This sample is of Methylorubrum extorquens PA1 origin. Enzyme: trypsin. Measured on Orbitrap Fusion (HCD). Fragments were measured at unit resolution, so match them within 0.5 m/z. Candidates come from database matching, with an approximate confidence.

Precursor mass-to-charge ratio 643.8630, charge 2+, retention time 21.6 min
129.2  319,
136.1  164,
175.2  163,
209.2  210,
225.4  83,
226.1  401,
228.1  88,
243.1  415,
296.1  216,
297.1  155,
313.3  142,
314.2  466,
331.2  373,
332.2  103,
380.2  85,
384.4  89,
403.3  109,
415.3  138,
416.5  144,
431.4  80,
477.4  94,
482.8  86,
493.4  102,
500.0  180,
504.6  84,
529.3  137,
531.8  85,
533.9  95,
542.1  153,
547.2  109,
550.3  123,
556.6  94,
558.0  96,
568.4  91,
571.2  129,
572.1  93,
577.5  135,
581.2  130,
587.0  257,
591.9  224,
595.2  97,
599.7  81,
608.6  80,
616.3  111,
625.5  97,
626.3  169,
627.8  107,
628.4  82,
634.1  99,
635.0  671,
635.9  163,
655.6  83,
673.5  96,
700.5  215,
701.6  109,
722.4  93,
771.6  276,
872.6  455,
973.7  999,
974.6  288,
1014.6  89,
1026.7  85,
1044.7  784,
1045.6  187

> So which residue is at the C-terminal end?
Arginine (R).

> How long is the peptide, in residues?
It has 12 residues.

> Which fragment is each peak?
175.2 [y1] | 416.5 [y3] | 529.3 [y4] | 700.5 [y6] | 771.6 [y7] | 872.6 [y8] | 973.7 [y9] | 1044.7 [y10] | 587.0 [y11^2] | 243.1 [b2] | 314.2 [b3] | 415.3 [b4] | 625.5 [y5-H2O] | 225.4 [b2-H2O] | 226.1 [b2-NH3] | 296.1 [b3-H2O] | 626.3 [b7-H2O or y5-NH3] | 635.0 [precursor-H2O^2] | 701.6 [y6 M+1] | 974.6 [y9 M+1] | 1045.6 [y10 M+1]

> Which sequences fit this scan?
NKATTAGNLLQR [confident, 99%]

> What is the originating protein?
Xanthine dehydrogenase (BK022_16685, A0A1S1NYJ1), residues 105 to 116 (shared; other genes: 3).